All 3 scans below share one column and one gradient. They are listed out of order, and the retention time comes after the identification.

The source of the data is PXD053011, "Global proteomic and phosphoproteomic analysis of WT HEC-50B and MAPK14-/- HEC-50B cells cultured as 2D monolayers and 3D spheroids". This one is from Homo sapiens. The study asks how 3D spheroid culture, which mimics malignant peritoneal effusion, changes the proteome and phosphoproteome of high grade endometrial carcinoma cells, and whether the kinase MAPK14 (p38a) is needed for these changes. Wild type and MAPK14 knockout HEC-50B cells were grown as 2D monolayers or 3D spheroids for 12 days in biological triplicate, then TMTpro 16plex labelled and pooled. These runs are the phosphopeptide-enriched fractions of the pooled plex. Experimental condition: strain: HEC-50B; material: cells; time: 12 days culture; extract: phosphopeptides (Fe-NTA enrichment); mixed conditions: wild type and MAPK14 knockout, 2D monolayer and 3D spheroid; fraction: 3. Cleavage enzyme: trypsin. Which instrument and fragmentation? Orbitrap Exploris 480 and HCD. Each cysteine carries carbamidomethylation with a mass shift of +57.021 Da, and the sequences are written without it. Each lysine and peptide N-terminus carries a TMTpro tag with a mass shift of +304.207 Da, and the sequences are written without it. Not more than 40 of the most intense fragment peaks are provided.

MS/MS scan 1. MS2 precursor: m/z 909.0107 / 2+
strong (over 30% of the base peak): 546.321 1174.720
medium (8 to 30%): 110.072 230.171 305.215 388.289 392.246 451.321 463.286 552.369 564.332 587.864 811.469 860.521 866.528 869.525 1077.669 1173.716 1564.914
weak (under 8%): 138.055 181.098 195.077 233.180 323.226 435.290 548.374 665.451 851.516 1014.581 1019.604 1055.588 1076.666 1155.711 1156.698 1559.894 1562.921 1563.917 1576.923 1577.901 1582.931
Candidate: SAT(+79.97)PPISNLTK (almost certain, 99%)
Fragment assignments:
y1 451.321
y2 552.369
y3 665.451
y5 866.528
y7 1076.666
y8 1173.716
b1 392.246
b2 463.286
y8-H2O 1155.711
y8-NH3 1156.698
b3-H3PO4 546.321
a2 435.290
intact tag 305.215
Recorded at 53.3 min

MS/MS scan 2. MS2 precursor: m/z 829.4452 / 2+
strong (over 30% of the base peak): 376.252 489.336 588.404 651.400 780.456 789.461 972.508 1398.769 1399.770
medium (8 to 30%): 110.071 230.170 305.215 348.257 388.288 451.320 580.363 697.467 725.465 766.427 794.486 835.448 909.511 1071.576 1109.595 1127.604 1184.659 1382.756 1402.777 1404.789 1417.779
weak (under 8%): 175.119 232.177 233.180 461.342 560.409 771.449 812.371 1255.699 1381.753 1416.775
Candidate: AIVHS(+79.97)DAEK (almost certain, 99%)
Fragment assignments:
y1 451.320
y2 580.363
y3 651.400
y4 766.427
b1 376.252
b2 489.336
b3 588.404
b4 725.465
y5-H3PO4 835.448
y6-H3PO4 972.508
y7-H3PO4 1071.576
y8-H3PO4 1184.659
b5-H3PO4 794.486
b6-H3PO4 909.511
b8-H3PO4 1109.595
a1 348.257
a2 461.342
a3 560.409
a4 697.467
prec-H3PO4 2+ 780.456
imm H 110.071
intact tag 305.215
Recorded at 36.3 min

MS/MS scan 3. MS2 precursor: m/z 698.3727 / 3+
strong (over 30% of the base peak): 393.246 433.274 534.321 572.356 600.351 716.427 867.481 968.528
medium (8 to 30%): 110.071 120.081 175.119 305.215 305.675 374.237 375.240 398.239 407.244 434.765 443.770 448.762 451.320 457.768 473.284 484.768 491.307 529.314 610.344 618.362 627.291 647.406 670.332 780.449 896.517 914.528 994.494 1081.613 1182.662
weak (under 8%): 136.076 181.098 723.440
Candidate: QTLS(+79.97)PTITSGLHNIAR (almost certain, 99%)
Fragment assignments:
y1 175.119
y4 473.284
y5 610.344
y5 2+ 305.675
y7 780.449
y8 867.481
y9 968.528
y9 2+ 484.768
y10 1081.613
y11 1182.662
b1 433.274
b2 534.321
b3 647.406
b4-H3PO4 716.427
b6-H3PO4 914.528
b6-H2O 994.494
imm H 110.071
intact tag 305.215
Recorded at 58.5 min